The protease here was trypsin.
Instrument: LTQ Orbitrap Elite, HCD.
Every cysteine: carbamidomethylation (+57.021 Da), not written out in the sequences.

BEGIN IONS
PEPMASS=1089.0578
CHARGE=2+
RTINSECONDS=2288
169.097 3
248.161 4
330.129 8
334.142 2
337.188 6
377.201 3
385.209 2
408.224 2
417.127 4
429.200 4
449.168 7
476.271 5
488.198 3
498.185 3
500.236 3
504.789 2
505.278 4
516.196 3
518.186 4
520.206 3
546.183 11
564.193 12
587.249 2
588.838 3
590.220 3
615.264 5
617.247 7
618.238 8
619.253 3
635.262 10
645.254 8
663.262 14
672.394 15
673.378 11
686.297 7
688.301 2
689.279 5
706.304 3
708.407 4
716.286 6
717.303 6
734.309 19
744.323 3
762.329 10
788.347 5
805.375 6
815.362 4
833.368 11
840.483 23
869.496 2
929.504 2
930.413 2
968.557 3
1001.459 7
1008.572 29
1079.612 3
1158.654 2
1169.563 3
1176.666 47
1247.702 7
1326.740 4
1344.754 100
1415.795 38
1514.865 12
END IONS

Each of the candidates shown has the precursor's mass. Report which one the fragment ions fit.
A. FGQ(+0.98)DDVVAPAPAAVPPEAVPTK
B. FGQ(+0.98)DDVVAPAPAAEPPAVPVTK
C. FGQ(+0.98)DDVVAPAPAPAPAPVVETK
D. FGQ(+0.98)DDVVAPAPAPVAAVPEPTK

Candidate C. b and y ions matched in the spectrum: 19 for A, 19 for B, 23 for C and 19 for D.

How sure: 0.95
Ion assignments: 169.10 (internal-AP), 248.16 (y2), 330.13 (internal-DDV), 334.14 (b3), 337.19 (internal-APAP), 377.20 (y3), 385.21 (internal-DVVA), 417.13 (internal-GQ(+0.98)DD), 429.20 (internal-DDVV), 449.17 (b4), 476.27 (y4), 505.28 (internal-PAPAPA), 546.18 (b5-H2O), 564.19 (b5), 588.84 (y12²⁺), 645.25 (b6-H2O), 663.26 (b6), 672.39 (y6), 708.41 (y15²⁺), 744.32 (b7-H2O), 762.33 (b7), 805.38 (a8), 815.36 (b8-H2O), 833.37 (b8), 840.48 (y8), 930.41 (b9), 1001.46 (b10), 1008.57 (y10), 1079.61 (y11), 1158.65 (y12-H2O), 1169.56 (b12), 1176.67 (y12), 1247.70 (y13), 1326.74 (y14-H2O), 1344.75 (y14), 1415.80 (y15), 1514.87 (y16)